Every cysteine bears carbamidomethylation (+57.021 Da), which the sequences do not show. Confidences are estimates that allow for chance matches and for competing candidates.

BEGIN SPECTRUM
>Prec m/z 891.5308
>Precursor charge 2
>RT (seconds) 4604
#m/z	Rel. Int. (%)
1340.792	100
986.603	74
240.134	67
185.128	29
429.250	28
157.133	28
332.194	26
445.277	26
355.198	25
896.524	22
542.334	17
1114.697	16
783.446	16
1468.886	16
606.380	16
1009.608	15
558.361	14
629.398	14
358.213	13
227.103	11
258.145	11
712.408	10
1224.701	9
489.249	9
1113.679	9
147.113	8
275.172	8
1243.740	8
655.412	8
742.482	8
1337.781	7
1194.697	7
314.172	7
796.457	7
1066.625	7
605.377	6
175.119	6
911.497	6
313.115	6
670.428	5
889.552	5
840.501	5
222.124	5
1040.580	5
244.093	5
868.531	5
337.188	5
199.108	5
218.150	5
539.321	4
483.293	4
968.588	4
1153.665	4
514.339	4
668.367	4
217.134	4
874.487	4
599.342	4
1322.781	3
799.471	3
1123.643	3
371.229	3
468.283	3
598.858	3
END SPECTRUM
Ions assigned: y1 +K = 147.11, y2 +A = 218.15, y3 +G = 275.17, y4 +G = 332.19, y5 +L = 445.28, y6 +I = 558.36, y7 +A = 629.40, y8 +L = 742.48, y9 +F = 889.55, y10 +P = 986.60, y11 +K = 1114.70, y12 +E = 1243.74, y13 +P = 1340.79, y14 +K = 1468.89, y15++ +E = 799.47, b2 +AL = 185.13, b3 +E = 314.17, b5 +KP = 539.32, b6 +E = 668.37, b7 +K = 796.46, b9 +PF = 1040.58, b10 +L = 1153.67, b11 +A = 1224.70, b12 +I = 1337.78, y3-NH3 = 258.15, y13-H2O = 1322.78, a2 = 157.13, internal PE-CO = 199.11, internal PE = 227.10, internal EKP-H2O = 337.19, internal EKP = 355.20, internal PFL = 358.21, internal LEK = 371.23, internal PFLA = 429.25, internal LEKP = 468.28, internal KPEK = 483.29, internal PFLAI = 542.33, internal PEKPFL = 712.41
Proposed sequence: ALEKPEKPFLAILGGAK (0.99)
Calculated monoisotopic mass: 1781.0451 Da; Matched intensity: 70%; Bonds covered: 15 of 16

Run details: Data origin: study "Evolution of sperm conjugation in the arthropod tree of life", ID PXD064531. Recorded for this sample: organism: Cuerna striata; material: spermatostyles (pooled from several males); extract: SDS-PAGE gel slice, in-gel tryptic digest; fraction: gel slice 3. Protease for the digest: trypsin. Measurements were performed with Orbitrap Fusion Lumos as the instrument.